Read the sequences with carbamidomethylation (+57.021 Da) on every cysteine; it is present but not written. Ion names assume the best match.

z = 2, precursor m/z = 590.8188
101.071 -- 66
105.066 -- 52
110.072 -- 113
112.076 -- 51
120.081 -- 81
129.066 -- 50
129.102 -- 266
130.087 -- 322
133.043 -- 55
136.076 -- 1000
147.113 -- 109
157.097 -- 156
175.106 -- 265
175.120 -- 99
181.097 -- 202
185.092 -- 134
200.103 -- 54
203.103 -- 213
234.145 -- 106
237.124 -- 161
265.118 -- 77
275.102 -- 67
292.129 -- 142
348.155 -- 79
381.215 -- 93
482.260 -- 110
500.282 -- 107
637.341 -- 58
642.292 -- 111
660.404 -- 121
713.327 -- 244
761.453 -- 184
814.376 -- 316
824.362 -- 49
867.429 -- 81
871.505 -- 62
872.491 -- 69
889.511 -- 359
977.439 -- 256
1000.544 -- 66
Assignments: 175.12 = y1 | 660.40 = y6 | 761.45 = y7 | 889.51 = y8 | 292.13 = b2 | 871.51 = y8-H2O | 872.49 = y8-NH3 | 1000.54 = y9-NH3 | 500.28 = y9-H2O²⁺ | 275.10 = b2-NH3 | 101.07 = Imm-Q | 136.08 = Imm-Y
Candidate: YQQTATVLTR
Certainty: 90%
Mods: none
Share of listed intensity explained: 38%
Cleavages seen: 4 of 9
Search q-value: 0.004
Protein: Transglutaminase-like domain-containing protein (DPMN_165243, A0A9D4EVQ6)
Protein positions: 983-992
Order taken from the database: Y1-Q2, A5-T9

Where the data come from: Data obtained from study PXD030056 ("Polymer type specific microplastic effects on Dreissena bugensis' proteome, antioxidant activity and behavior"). In terms of species, the sample is from Dreissena rostriformis bugensis. Recorded for this sample: material: digestive gland. enzyme=trypsin. Instrument of acquisition: Q Exactive HF-X.